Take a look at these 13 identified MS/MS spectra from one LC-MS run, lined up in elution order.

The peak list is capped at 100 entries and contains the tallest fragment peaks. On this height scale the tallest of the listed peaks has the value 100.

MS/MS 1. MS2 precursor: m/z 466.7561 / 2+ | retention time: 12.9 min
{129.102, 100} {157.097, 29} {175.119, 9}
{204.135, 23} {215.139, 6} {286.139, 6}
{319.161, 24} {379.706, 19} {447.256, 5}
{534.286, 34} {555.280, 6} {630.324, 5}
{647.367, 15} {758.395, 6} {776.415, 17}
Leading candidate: GVEISKDGK [0.99]
Formula: C39H69N11O15; Calculated monoisotopic mass: 931.4975 Da; Cleavages seen: 6 of 8; Source protein: FAD-dependent oxygenase, putative (AFUA_3G00840, Q4WFW0); Precursor neutral mass: 931.498 Da; Stretches of unproven order: G1-V2, G8-K9
Identified fragments:
129.102  a2
157.097  b2
204.135  y2
286.139  b3
319.161  y3
379.706  y7-H2O 2+
447.256  y4
534.286  y5
647.367  y6
758.395  y7-H2O
776.415  y7

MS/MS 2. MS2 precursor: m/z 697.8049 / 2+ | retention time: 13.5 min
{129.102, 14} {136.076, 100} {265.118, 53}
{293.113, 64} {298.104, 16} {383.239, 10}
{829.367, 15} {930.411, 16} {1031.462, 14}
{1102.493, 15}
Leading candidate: YEATTSDEDHVK [0.90]
Formula: C58H87N15O25; Calculated monoisotopic mass: 1393.5998 Da; Cleavages seen: 5 of 11; Source protein: Alpha-mannosidase (AFUA_3G08200, Q4WX47); Precursor neutral mass: 1393.595 Da; Stretches of unproven order: Y1-E2, S6-D9, H10-K12
Identified fragments:
129.102  y1-H2O
136.076  imm Y
265.118  a2
293.113  b2
383.239  y3
829.367  y7
930.411  y8
1031.462  y9
1102.493  y10

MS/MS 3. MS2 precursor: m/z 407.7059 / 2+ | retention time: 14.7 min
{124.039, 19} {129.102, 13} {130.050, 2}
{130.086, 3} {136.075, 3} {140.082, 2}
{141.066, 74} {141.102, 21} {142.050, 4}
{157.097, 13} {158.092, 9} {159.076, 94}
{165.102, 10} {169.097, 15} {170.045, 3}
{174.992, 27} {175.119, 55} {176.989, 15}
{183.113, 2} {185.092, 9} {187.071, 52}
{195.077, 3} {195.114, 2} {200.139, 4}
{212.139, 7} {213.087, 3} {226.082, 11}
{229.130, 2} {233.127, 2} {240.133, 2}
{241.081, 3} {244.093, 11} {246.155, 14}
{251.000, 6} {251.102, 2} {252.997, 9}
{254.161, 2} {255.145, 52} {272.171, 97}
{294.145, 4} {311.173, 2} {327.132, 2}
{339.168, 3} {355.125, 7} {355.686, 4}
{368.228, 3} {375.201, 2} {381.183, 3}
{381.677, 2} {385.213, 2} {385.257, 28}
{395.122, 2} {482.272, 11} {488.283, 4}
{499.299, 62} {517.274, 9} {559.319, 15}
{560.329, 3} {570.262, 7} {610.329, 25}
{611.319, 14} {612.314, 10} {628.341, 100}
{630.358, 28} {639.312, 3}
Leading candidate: GEENLPR [0.99]
Formula: C33H55N11O13; Calculated monoisotopic mass: 813.3981 Da; Cleavages seen: 5 of 6; Source protein: FAD-linked oxidoreductase fmqD (fmqD, Q4WLW6); Precursor neutral mass: 813.397 Da; Stretches of unproven order: G1-E2
Identified fragments:
158.092  y1-NH3
159.076  a2
175.119  y1
187.071  b2
226.082  internal EN-H2O
244.093  internal EN
254.161  y2-H2O
255.145  y2-NH3
272.171  y2
368.228  y3-NH3
385.257  y3
482.272  y4-NH3
499.299  y4
610.329  y5-H2O
611.319  y5-NH3
628.341  y5

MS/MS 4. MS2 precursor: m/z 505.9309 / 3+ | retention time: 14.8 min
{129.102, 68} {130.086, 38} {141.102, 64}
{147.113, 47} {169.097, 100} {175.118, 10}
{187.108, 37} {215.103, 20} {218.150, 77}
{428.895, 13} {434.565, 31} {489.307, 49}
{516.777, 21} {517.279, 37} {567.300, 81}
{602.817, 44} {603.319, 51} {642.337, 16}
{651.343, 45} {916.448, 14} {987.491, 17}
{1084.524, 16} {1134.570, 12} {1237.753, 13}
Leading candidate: VDPATGVGRTGSAEAK [0.90]
Formula: C62H106N20O24; Calculated monoisotopic mass: 1514.7689 Da; Cleavages seen: 6 of 15; Source protein: Succinate dehydrogenase [ubiquinone] iron-sulfur subunit, mitochondrial (AFUA_5G10370, Q4WV09); Precursor neutral mass: 1514.771 Da; Stretches of unproven order: V1-D2, G6-E14
Identified fragments:
129.102  y1-H2O
130.086  y1-NH3
141.102  internal PA-CO
147.113  y1
169.097  internal PA
187.108  a2
215.103  b2
218.150  y2
434.565  y14 3+
516.777  y11 2+
567.300  y12 2+
602.817  y13 2+
603.319  y13 2+ isotope
642.337  y14-H2O 2+
651.343  y14 2+

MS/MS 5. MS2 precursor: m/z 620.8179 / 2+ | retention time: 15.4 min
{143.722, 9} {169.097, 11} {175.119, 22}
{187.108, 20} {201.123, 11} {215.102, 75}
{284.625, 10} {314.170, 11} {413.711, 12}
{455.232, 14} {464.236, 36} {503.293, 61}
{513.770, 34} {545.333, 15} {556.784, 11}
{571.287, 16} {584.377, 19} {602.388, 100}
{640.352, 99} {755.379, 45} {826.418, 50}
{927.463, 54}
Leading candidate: VDVTADHGTVAR [0.99]
Formula: C51H85N17O19; Calculated monoisotopic mass: 1239.6208 Da; Cleavages seen: 8 of 11; Source protein: Probable beta-glucosidase L (bglL, Q4WGT3); Precursor neutral mass: 1239.621 Da; Stretches of unproven order: G8-A11
Identified fragments:
175.119  y1
187.108  a2
201.123  internal VT
215.102  b2
314.170  b3
413.711  y8 2+
455.232  y9-H2O 2+
464.236  y9 2+
503.293  y5
513.770  y10 2+
571.287  y11 2+
640.352  y6
755.379  y7
826.418  y8
927.463  y9

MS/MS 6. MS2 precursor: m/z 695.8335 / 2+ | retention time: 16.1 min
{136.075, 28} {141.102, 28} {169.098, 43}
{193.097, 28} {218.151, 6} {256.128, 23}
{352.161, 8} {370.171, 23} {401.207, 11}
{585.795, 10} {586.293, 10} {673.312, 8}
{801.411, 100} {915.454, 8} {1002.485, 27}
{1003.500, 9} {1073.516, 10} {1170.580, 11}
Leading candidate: GYPASNPTAQEGAK [0.90]
Formula: C59H91N17O22; Calculated monoisotopic mass: 1389.6525 Da; Cleavages seen: 6 of 13; Source protein: Lactoylglutathione lyase (AFUA_6G07940, Q4WN17); Precursor neutral mass: 1389.652 Da; Stretches of unproven order: G1-Y2, P7-G12, A13-K14
Identified fragments:
136.075  imm Y
141.102  internal PA-CO
169.098  internal PA
193.097  a2
218.151  y2
256.128  internal PAS
370.171  internal PASN
401.207  y8 2+
585.795  y12 2+
586.293  y6-NH3
801.411  y8
915.454  y9
1002.485  y10
1073.516  y11
1170.580  y12

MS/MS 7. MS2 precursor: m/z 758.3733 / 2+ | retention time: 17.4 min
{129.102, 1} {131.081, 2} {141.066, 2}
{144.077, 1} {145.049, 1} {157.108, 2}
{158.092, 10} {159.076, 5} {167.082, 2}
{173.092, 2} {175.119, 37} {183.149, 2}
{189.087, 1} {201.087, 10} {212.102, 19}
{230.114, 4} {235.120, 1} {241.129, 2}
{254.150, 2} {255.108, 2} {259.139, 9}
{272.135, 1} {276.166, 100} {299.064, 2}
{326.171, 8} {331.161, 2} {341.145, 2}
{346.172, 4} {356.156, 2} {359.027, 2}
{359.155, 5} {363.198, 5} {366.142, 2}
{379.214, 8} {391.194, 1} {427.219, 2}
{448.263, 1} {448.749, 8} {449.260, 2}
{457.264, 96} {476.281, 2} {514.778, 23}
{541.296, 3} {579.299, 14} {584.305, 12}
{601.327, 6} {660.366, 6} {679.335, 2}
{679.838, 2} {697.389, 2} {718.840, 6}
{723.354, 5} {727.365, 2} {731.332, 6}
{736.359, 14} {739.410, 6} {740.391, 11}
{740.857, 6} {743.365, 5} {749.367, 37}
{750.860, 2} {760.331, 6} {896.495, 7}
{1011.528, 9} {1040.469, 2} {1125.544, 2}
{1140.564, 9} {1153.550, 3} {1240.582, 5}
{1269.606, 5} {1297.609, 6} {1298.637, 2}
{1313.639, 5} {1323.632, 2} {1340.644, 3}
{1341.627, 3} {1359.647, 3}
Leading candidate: GTAEEDRPPSLSTR [0.99]
Formula: C61H102N20O25; Calculated monoisotopic mass: 1514.7325 Da; Cleavages seen: 11 of 13; Source protein: Alpha-1,2-mannosidase family protein, putative (AFUA_1G10790, Q4WT26); Precursor neutral mass: 1514.732 Da; Stretches of unproven order: G1-T2, P9-S10
Identified fragments:
131.081  a2
141.066  b2-H2O
157.108  y1-H2O
158.092  y1-NH3
159.076  b2
173.092  internal TA
175.119  y1
189.087  internal ST
201.087  internal AE
212.102  b3-H2O
230.114  b3
259.139  y2-NH3
272.135  internal DR
276.166  y2
331.161  a4
341.145  b4-H2O
346.172  y3-NH3
359.155  b4
363.198  y3
379.214  y7 2+
448.263  y8-H2O 2+
448.749  y8-NH3 2+
457.264  y8 2+
476.281  y4
514.778  y9 2+
579.299  y10 2+
660.366  y6
679.335  y12 2+
679.838  y12 2+ isotope
739.410  y7-H2O
740.391  y7-NH3
749.367  p-H2O 2+
896.495  y8-NH3
1011.528  y9-NH3
1040.469  b10
1140.564  y10-NH3
1153.550  b11
1240.582  b12
1269.606  y11-NH3
1313.639  a13
1340.644  y12-NH3
1341.627  b13

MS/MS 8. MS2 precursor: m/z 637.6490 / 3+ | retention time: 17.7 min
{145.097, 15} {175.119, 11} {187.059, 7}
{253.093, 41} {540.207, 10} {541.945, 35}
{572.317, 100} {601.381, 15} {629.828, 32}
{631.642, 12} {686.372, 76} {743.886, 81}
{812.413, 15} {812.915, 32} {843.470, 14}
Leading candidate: TADHDLDGSRPQTIATGR [0.90]
Formula: C77H127N27O30; Calculated monoisotopic mass: 1909.9242 Da; Cleavages seen: 7 of 17; Source protein: Exo-beta-1,3-glucanase, putative (AFUA_3G07520, Q4WWY2); Precursor neutral mass: 1909.925 Da; Stretches of unproven order: T1-D3, G8-R10, P11-G17
Identified fragments:
145.097  a2
175.119  y1
253.093  internal DH
540.207  b5
541.945  y15 3+
572.317  y11 2+
629.828  y12 2+
631.642  p-H2O 3+
686.372  y13 2+
743.886  y14 2+
812.413  y15 2+
843.470  y8

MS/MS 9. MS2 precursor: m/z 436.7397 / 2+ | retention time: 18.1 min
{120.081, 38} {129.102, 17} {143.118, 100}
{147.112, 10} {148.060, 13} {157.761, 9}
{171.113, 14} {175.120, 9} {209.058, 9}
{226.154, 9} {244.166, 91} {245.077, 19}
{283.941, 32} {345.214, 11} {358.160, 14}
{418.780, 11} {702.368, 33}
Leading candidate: AVDELTPK [0.99]
Formula: C38H65N9O14; Calculated monoisotopic mass: 871.4651 Da; Cleavages seen: 4 of 7; Precursor neutral mass: 871.465 Da; Stretches of unproven order: A1-V2, D3-L5
Identified fragments:
129.102  y1-H2O
143.118  a2
147.112  y1
171.113  b2
226.154  y2-H2O
244.166  y2
245.077  internal DE
345.214  y3
358.160  internal DEL
702.368  y6

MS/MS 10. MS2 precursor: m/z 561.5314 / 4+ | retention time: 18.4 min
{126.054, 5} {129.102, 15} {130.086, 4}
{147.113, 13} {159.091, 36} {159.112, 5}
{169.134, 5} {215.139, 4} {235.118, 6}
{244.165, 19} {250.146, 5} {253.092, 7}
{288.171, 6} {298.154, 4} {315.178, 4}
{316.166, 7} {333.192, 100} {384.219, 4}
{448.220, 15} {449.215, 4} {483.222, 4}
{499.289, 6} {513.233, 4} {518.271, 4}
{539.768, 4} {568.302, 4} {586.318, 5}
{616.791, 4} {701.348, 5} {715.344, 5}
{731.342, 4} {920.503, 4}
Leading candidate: VPHDASETARPINGPDSPGTPK [0.90]
Formula: C95H151N29O34; Calculated monoisotopic mass: 2242.0978 Da; Cleavages seen: 7 of 21; Source protein: Dipeptidyl-peptidase 5 (AFUA_2G09030, P0C959); Precursor neutral mass: 2242.096 Da; Stretches of unproven order: P2-D4, A5-P15, P18-T20
Identified fragments:
129.102  y1-H2O
130.086  y1-NH3
147.113  y1
169.134  a2
244.165  y2
250.146  y5 2+
384.219  y4-H2O
449.215  b4
499.289  y5
568.302  y6-H2O
586.318  y6
701.348  y7
715.344  y21 3+

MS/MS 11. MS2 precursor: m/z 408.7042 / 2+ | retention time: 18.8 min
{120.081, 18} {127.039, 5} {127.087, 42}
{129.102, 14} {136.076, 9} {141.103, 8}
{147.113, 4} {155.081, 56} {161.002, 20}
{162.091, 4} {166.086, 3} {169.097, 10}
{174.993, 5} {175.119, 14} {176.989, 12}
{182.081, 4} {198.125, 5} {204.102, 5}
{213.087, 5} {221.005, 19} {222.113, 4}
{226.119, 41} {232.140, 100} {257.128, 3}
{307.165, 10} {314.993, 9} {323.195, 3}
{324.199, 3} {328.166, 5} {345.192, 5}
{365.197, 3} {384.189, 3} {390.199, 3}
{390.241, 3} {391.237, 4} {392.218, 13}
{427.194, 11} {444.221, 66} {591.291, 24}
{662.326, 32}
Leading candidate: GPAFPDGR [0.98]
Formula: C36H53N11O11; Calculated monoisotopic mass: 815.3926 Da; Cleavages seen: 5 of 7; Source protein: Glutamate carboxypeptidase Tre2, putative (AFUA_3G10650, Q4WXT7); Precursor neutral mass: 815.394 Da; Stretches of unproven order: G1-P2, P5-D6
Identified fragments:
120.081  imm F
127.087  a2
141.103  internal PA-CO
155.081  b2
169.097  internal PA
175.119  y1
198.125  a3
213.087  internal PD
226.119  b3
232.140  y2
427.194  y4-NH3
444.221  y4
591.291  y5
662.326  y6

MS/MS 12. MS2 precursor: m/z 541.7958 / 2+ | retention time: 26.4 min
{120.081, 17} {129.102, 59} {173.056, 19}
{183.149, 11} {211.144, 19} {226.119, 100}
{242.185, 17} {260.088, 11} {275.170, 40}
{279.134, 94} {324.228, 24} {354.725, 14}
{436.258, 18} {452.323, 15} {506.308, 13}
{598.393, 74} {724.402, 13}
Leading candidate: DGSPQPLLKAG [0.85]; none of these [0.15]
Formula: C47H79N13O16; Calculated monoisotopic mass: 1081.5768 Da; Cleavages seen: 4 of 10; Source protein: Probable beta-glucosidase A (bglA, Q4WJJ3); Precursor neutral mass: 1081.577 Da; Stretches of unproven order: D1-G2, P4-Q5, P6-L8, K9-G11
Identified fragments:
173.056  b2
260.088  b3
275.170  y3
324.228  internal PLL
436.258  internal PQPL
452.323  internal PLLK
598.393  y6

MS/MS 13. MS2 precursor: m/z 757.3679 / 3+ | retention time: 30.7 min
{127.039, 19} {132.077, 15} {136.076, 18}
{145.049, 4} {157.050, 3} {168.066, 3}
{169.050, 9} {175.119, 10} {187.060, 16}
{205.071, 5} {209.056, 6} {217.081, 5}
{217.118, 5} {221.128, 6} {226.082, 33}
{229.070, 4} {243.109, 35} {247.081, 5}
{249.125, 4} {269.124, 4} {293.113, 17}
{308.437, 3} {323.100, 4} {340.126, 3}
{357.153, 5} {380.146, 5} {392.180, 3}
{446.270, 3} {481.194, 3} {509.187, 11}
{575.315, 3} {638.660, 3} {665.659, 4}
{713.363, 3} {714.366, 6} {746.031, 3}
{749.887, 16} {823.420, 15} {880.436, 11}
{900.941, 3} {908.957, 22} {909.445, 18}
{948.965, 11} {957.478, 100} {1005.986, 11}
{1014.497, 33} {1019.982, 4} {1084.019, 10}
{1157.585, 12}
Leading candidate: NQNPGNFANRPQEEVESIAR [0.99]
Formula: C94H148N32O34; Calculated monoisotopic mass: 2269.0836 Da; Cleavages seen: 11 of 19; Source protein: Conidiation-specific protein (Con-10), putative (AFUA_6G03210, Q4WD20); Precursor neutral mass: 2269.082 Da; Stretches of unproven order: N1-Q2, N9-R10, P11-V15, S17-A19
Identified fragments:
175.119  y1
217.081  internal ES
226.082  b2-NH3
243.109  b2
269.124  internal NPG
340.126  b3-NH3
357.153  b3
446.270  y4
575.315  y5
714.366  y12 2+
749.887  y13 2+
823.420  y14 2+
880.436  y15 2+
908.957  y16 2+
948.965  y17-NH3 2+
957.478  y17 2+
1005.986  y18-NH3 2+
1014.497  y18 2+
1157.585  y10

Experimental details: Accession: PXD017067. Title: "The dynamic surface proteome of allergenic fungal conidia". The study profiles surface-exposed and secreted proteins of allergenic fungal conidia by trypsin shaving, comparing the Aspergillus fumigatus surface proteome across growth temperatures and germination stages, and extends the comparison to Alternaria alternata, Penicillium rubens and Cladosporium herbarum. Sample conditions: material: resting conidia. Proteolysis was carried out with trypsin. Acquisition instrument: Q Exactive.